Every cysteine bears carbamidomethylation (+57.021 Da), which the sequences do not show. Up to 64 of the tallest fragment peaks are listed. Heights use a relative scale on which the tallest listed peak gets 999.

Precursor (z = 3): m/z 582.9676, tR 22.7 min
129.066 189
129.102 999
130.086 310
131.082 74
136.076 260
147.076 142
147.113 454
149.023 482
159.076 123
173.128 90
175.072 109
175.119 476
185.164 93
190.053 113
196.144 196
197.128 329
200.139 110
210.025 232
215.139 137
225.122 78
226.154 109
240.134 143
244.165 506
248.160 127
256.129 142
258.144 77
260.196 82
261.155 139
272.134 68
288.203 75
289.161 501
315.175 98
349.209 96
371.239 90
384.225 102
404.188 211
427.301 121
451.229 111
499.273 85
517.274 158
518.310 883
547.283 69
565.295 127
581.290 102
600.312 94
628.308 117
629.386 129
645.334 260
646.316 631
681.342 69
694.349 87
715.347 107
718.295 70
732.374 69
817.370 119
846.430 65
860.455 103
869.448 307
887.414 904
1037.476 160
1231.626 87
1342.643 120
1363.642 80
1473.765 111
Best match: SSVLENEKENDKLNK (90%)
Modifications: none | Calculated monoisotopic mass: 1745.8796 Da | Share of listed intensity explained: 21% | Cleavages seen: 6 of 14 | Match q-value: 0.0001 | Taxon: Schistosoma mansoni
Marked peaks: 129.102 = y1-H2O, 147.113 = y1, 130.086 = y1-NH3, 256.129 = b3-H2O, 147.076 = a2, 261.155 = y2, 1473.765 = y12, 175.072 = b2, 860.455 = y7, 1231.626 = y10, 131.082 = y2++

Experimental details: Sample: Schistosoma mansoni. enzyme=trypsin.